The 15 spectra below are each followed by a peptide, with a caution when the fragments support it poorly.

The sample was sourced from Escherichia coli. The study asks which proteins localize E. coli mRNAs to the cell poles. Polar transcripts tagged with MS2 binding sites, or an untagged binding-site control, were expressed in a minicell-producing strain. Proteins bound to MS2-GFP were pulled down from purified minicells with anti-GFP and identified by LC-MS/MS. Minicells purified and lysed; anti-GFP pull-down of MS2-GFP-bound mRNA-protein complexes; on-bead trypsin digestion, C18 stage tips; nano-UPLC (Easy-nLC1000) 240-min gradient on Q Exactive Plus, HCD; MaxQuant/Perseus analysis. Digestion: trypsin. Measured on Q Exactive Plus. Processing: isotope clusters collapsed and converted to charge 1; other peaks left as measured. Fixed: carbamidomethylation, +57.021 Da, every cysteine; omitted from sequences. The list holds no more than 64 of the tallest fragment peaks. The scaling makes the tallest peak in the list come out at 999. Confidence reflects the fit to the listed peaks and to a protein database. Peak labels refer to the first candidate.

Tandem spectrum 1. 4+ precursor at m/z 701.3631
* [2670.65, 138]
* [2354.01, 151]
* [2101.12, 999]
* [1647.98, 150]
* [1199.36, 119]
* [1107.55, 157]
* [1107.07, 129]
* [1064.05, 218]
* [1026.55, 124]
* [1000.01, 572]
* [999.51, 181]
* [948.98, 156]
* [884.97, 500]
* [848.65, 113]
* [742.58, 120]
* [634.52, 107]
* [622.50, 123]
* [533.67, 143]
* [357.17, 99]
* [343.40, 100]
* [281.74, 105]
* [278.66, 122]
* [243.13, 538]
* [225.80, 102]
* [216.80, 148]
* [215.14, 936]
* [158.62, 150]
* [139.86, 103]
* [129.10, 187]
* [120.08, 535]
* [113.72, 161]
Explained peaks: 1026.55 = y9, 948.98 = y17^2, 999.51 = y18^2 +T, 1107.07 = y21^2 +SGA, 243.13 = b2 +EI, 129.10 = y1-H2O, 215.14 = a2, 120.08 = immonium F
Peptide call: EIVFTSGATESDNLAIKGAANFYQKK
Reliability: 60%

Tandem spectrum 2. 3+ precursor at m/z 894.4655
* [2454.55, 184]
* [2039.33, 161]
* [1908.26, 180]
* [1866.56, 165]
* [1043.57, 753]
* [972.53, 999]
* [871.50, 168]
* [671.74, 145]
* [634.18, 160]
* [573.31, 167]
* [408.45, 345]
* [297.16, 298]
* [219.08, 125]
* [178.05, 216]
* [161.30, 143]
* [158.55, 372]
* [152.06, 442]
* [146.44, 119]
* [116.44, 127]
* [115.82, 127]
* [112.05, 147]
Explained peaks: 972.53 = y10, 1043.57 = y11 +A, 219.08 = b2 +M[+15.9949]A, 573.31 = b5 +QIL, 297.16 = int QPA
Peptide call: M[+15.9949]AQILDTTPQPAQNIAPSAVIDATAK
Reliability: 60%

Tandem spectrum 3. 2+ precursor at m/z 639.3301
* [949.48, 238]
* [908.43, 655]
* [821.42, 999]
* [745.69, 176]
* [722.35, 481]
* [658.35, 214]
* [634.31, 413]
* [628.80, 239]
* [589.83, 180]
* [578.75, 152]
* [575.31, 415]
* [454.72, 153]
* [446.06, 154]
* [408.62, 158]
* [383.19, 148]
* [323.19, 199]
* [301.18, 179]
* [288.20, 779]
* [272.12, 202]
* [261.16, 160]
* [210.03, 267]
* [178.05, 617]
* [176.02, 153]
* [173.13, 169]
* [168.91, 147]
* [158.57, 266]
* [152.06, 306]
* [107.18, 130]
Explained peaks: 288.20 = y2 +LR, 575.31 = y5 +ATD, 722.35 = y6 +M[+15.9949], 821.42 = y7 +V, 949.48 = y8 +Q, 658.35 = y6-CH4SO, 173.13 = a2
Peptide call: LSGAQVM[+15.9949]ATDLR
Reliability: 90%
Mods: oxidation on M7
Bond coverage: 5 of 11
Source protein: UDP-N-acetylglucosamine 1-carboxyvinyltransferase (murA, Q8X9J9)

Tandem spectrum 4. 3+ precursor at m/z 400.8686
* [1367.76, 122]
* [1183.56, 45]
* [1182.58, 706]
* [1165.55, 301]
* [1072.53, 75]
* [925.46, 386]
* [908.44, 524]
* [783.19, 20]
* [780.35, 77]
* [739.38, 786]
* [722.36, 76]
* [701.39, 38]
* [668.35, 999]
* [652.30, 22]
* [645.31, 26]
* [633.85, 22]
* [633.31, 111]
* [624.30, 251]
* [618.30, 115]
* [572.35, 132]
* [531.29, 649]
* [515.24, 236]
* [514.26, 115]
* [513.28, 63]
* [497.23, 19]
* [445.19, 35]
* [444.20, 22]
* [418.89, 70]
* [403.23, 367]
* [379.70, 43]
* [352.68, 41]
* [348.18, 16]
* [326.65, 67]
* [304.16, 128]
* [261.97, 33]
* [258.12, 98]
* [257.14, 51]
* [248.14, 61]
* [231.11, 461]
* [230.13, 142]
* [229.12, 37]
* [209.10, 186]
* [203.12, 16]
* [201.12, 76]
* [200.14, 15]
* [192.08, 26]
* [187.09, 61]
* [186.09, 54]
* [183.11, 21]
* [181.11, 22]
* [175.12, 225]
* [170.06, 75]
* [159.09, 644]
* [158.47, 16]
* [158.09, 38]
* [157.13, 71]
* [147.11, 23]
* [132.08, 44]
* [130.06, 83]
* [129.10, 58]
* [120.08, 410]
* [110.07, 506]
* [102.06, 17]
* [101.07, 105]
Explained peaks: 175.12 = y1 +R, 304.16 = y2 +E, 403.23 = y3 +V, 531.29 = y4 +Q, 668.35 = y5 +H, 739.38 = y6 +A, 925.46 = y7 +W, 1072.53 = y8 +F, 158.09 = y1-NH3, 513.28 = y4-H2O, 514.26 = y4-NH3, 257.14 = y4-H2O^2, 722.36 = y6-NH3, 908.44 = y7-NH3, 258.12 = b2-H2O, 444.20 = b3-H2O, 445.19 = b3-NH3, 515.24 = b4-H2O, 652.30 = b5-H2O, 326.65 = b5-H2O^2, 780.35 = b6-H2O, 101.07 = a1, 248.14 = a2, 181.11 = int AH-CO, 201.12 = int VE-CO, 209.10 = int AH, 229.12 = int VE, 102.06 = immonium E, 110.07 = immonium H, 120.08 = immonium F, 159.09 = immonium W
Peptide call: QFWAHQVER
Reliability: 99%
Mods: none
Bond coverage: 8 of 8
Source protein: Malate:quinone oxidoreductase (mqo, Q8XE45)

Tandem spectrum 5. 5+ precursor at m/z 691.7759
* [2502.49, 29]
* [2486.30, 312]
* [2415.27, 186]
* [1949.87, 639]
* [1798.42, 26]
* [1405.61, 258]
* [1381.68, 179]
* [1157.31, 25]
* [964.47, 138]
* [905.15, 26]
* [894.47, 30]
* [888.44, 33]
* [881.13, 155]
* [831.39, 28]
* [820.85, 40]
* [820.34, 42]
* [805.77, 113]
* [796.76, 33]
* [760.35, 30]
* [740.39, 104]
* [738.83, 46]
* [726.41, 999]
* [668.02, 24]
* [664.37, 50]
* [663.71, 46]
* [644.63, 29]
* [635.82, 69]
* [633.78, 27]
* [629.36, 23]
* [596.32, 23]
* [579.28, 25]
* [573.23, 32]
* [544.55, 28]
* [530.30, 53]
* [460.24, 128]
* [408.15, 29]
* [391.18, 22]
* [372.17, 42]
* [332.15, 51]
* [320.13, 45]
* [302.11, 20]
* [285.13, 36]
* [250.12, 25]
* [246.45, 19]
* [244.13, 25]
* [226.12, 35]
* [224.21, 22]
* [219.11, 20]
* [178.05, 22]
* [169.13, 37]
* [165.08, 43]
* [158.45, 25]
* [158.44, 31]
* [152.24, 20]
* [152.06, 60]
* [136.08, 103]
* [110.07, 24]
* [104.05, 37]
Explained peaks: 530.30 = y6, 629.36 = y7 +V, 726.41 = y8 +P, 596.32 = b17^3, 740.39 = b21^3, 2415.27 = b23 +PV, 805.77 = b23^3, 2486.30 = b24 +A, 226.12 = int AAT-H2O, 244.13 = int AAT, 110.07 = immonium H, 136.08 = immonium Y
Peptide call: AVAHPELFLSEAKGHAKPYTAPVAATAPVAASGPK
Reliability: 60%

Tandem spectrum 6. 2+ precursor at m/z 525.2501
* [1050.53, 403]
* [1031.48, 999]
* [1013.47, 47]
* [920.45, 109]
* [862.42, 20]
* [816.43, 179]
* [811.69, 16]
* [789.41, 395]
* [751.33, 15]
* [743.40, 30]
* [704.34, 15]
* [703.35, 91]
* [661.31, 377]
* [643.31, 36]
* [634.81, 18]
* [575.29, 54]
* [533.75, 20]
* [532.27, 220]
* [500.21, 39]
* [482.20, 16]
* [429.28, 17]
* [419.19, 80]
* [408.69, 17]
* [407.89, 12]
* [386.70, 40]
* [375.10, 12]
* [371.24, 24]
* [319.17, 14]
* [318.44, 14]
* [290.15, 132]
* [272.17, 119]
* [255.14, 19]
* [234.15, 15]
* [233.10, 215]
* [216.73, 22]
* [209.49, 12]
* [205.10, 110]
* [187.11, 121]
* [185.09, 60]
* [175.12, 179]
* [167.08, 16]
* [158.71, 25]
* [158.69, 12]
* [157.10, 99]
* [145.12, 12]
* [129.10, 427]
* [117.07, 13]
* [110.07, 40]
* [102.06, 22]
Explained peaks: 175.12 = y1 +R, 290.15 = y2 +D, 419.19 = y3 +E, 532.27 = y4 +L, 661.31 = y5 +E, 789.41 = y6 +K, 920.45 = y7 +M, 643.31 = y5-H2O, 386.70 = y6-NH3^2, 500.21 = b4-H2O, 102.06 = a1, 233.10 = a2
Peptide call: EMKELEDR
Reliability: 99%
Mods: none
Bond coverage: 7 of 7
Source protein: Adenylosuccinate synthetase (purA, P0A7D6)

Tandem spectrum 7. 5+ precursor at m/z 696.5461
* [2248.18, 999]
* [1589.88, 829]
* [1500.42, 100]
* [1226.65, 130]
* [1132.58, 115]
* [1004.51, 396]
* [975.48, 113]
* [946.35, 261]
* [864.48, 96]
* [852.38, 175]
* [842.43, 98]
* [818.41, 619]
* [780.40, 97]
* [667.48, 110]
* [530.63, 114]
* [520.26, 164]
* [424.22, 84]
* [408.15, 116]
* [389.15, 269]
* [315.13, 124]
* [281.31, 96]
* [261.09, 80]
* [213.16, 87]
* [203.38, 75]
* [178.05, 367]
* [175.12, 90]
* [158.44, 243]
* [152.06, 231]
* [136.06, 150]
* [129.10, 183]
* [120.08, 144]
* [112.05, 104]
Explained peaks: 175.12 = y1 +R, 1589.88 = y15, 530.63 = y15^3, 2248.18 = y21, 946.35 = b9, 315.13 = int EGQ, 120.08 = immonium F
Peptide call: ACEEAAEGQVVSPVNFNSPGQVVIAGHKEAVER
Reliability: 60%

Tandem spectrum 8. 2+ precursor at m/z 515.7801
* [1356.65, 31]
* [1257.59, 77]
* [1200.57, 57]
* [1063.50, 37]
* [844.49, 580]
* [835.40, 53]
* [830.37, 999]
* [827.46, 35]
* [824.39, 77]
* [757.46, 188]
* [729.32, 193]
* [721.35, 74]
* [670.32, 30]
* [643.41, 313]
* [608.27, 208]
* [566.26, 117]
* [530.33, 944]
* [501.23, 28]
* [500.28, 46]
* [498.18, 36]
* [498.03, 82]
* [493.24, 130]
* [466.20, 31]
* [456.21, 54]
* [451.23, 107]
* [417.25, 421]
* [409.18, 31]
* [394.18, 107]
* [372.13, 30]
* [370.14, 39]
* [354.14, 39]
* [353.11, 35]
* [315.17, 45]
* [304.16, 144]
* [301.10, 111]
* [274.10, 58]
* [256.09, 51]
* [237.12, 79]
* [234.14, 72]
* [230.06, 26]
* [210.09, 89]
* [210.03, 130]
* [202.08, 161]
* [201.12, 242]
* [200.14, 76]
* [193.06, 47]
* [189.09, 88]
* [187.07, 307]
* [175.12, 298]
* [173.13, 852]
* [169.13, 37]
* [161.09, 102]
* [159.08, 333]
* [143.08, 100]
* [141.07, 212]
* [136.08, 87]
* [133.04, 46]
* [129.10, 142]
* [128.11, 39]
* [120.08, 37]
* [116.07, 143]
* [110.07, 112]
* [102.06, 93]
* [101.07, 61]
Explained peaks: 175.12 = y1 +R, 304.16 = y2 +E, 417.25 = y3 +L, 530.33 = y4 +L, 643.41 = y5 +I, 757.46 = y6 +N, 844.49 = y7 +S, 187.07 = b2 +GE, 274.10 = b3 +S, 501.23 = b5 +NI, 827.46 = y7-NH3, 256.09 = b3-H2O, 370.14 = b4-H2O, 159.08 = a2, 315.17 = int SNI, 102.06 = immonium E
Peptide call: GESNILLER
Reliability: 99%
Mods: none
Bond coverage: 7 of 8
Source protein: Bifunctional protein PutA (putA, P09546)

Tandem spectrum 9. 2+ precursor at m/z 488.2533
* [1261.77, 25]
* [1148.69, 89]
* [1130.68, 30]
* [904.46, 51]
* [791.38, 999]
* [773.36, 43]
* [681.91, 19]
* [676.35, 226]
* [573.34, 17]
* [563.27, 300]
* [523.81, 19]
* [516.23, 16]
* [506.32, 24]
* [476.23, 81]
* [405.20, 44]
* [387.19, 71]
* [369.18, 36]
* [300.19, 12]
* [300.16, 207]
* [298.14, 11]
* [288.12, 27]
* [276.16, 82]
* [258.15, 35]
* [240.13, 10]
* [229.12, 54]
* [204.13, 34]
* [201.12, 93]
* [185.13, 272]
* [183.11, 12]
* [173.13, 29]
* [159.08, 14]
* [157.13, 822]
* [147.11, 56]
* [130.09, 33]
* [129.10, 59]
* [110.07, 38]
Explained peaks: 147.11 = y1 +K, 276.16 = y2 +E, 405.20 = y3 +E, 476.23 = y4 +A, 563.27 = y5 +S, 676.35 = y6 +L, 791.38 = y7 +D, 904.46 = y8 +L, 185.13 = b2 +AL, 300.16 = b3 +D, 129.10 = y1-H2O, 130.09 = y1-NH3, 258.15 = y2-H2O, 387.19 = y3-H2O, 773.36 = y7-H2O, 157.13 = a2, 159.08 = int SA, 173.13 = int LS-CO, 183.11 = int LS-H2O, 201.12 = int LS, 229.12 = int LD, 288.12 = int SAE
Peptide call: ALDLSAEEK
Reliability: 99%
Mods: none
Bond coverage: 8 of 8
Source protein: Ribosome-binding ATPase YchF (ychF, P0ABU3)

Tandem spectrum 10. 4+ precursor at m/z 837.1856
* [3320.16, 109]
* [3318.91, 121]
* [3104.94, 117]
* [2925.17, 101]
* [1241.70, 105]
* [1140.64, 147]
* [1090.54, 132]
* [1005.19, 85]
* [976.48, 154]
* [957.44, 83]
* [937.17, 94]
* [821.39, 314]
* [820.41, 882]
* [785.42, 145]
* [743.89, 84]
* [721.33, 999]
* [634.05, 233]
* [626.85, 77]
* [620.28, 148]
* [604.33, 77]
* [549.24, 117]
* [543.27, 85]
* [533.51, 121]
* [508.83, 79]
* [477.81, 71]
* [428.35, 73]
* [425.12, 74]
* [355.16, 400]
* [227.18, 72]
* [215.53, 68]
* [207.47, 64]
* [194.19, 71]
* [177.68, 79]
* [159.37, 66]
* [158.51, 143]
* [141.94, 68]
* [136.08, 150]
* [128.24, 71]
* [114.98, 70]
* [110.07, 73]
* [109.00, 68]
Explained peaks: 549.24 = y4, 620.28 = y5 +A, 721.33 = y6 +T, 820.41 = y7 +V, 976.48 = y9 +GV, 1090.54 = y10 +N, 743.89 = y14^2, 785.42 = b7, 1140.64 = b10 +KQV, 1241.70 = b11 +T, 227.18 = int LL, 355.16 = int PEQ, 136.08 = immonium Y
Peptide call: VIGCLLEKQVTTPEQYPLSVNGVVTACNQK
Reliability: 90%
Mods: only the fixed ones
Bond coverage: 10 of 29
Source protein: UPF0502 protein YceH (yceH, Q8X8M9)

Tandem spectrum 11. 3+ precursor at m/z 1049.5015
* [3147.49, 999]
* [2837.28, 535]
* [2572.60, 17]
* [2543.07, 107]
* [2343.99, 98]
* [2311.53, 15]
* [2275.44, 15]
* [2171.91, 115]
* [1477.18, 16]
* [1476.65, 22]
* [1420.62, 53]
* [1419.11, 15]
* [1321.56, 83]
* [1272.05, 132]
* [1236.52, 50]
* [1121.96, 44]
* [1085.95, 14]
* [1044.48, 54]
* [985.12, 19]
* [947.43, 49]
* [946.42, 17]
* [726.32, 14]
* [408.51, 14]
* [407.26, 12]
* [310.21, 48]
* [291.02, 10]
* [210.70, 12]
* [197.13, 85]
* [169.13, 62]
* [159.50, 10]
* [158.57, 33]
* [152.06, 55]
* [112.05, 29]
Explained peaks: 1085.95 = y19^2, 2837.28 = y26, 197.13 = b2 +VP, 310.21 = b3 +L, 407.26 = b4 +P, 169.13 = a2
Peptide call: VPLPVVAQTAPEQQEENNADNRDNGGMPR
Reliability: 60%

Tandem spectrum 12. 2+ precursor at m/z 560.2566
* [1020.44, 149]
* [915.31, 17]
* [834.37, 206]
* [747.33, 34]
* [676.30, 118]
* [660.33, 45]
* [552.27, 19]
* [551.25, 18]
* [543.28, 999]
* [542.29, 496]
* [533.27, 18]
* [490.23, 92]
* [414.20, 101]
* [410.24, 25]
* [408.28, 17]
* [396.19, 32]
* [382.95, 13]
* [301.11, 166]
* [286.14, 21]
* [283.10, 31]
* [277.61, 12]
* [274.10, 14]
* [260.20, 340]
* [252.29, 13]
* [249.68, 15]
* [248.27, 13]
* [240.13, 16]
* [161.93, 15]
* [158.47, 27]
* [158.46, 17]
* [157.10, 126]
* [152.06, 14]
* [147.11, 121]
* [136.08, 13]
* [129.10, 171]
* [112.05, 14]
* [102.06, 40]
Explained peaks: 147.11 = y1 +K, 490.23 = y4 +DNN, 676.30 = y5 +W, 747.33 = y6 +A, 834.37 = y7 +S, 1020.44 = y9 +GE, 157.10 = b2 +VG, 286.14 = b3 +E, 129.10 = a2, 551.25 = parent-H2O^2, 274.10 = int GES, 102.06 = immonium E
Peptide call: VGESAWDNNK
Reliability: 99%
Mods: none
Bond coverage: 7 of 9
Source protein: Penicillin-binding protein 1A (mrcA, P02918)

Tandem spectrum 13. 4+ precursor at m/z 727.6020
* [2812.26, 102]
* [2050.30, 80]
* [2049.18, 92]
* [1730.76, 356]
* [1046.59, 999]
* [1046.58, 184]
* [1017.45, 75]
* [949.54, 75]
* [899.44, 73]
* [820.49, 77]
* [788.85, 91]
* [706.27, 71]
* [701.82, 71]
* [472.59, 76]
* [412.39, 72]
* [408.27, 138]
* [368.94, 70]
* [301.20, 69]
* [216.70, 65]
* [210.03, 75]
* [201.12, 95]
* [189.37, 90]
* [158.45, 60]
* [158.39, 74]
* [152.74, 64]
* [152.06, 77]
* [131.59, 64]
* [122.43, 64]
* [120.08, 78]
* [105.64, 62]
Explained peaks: 820.49 = y7, 949.54 = y8 +E, 1046.59 = y9 +P, 788.85 = b13^2, 1730.76 = b15 +PG, 120.08 = immonium F
Peptide call: MYKNIVDGNHQM[+15.9949]EPGMPESFNVLLK
Reliability: 30%
Not ruled out: M[+15.9949]YKNIVDGNHQMEPGMPESFNVLLK (prob. 25%)
These differ only in where the modification sits.

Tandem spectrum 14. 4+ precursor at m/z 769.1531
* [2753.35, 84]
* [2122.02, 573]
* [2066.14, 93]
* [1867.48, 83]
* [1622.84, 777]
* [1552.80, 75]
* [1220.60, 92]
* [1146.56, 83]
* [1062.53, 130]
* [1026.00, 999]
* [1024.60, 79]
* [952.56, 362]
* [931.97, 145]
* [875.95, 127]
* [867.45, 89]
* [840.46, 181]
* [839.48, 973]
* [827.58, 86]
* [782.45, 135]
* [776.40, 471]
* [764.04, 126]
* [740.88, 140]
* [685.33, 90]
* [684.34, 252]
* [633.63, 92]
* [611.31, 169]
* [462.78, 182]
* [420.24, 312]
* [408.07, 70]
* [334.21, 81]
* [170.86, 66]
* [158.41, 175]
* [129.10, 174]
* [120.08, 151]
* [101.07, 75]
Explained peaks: 1220.60 = y11, 684.34 = y12^2 +F, 740.88 = y13^2 +L, 776.40 = y14^2 +A, 1622.84 = y15 +A, 875.95 = y16^2 +Q, 1026.00 = y19^2 +GDQ, 2122.02 = y20 +A, 1146.56 = y22^2 +GI, 782.45 = b8, 839.48 = b9 +G, 420.24 = b9^2, 952.56 = b10 +I, 129.10 = y1-H2O, 867.45 = y16-NH3^2, 101.07 = immonium Q, 120.08 = immonium F
Peptide call: GGTRIPISGIAGDQQAALFGQLCVKEGMAK
Reliability: 90%
Mods: only the fixed ones
Bond coverage: 10 of 29
Source protein: Glycerol kinase (glpK, P0A6F4)

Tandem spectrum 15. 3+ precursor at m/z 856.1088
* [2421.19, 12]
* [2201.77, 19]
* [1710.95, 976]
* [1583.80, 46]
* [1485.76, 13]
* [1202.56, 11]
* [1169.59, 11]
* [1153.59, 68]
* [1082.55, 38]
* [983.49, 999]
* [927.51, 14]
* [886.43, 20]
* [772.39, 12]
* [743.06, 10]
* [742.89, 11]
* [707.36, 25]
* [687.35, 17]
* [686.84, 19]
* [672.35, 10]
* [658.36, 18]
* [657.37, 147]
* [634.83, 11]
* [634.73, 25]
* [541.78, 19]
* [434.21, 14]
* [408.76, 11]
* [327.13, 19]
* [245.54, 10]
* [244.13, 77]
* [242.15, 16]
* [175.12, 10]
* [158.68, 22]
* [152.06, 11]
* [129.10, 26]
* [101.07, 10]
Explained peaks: 175.12 = y1 +R, 657.37 = y6, 772.39 = y7 +D, 886.43 = y8 +N, 983.49 = y9 +P, 1082.55 = y10 +V, 541.78 = y10^2, 1153.59 = y11 +A, 927.51 = b8, 707.36 = b13^2, 742.89 = b14^2 +A, 1583.80 = b15 +V, 1169.59 = b11-NH3, 242.15 = int LQ, 327.13 = int PND, 101.07 = immonium Q
Peptide call: IKSLDELQDGSQVAVPNDPTNLGR
Reliability: 90%
Mods: none
Bond coverage: 8 of 23
Source protein: D-methionine-binding lipoprotein MetQ (metQ, Q8X8V9)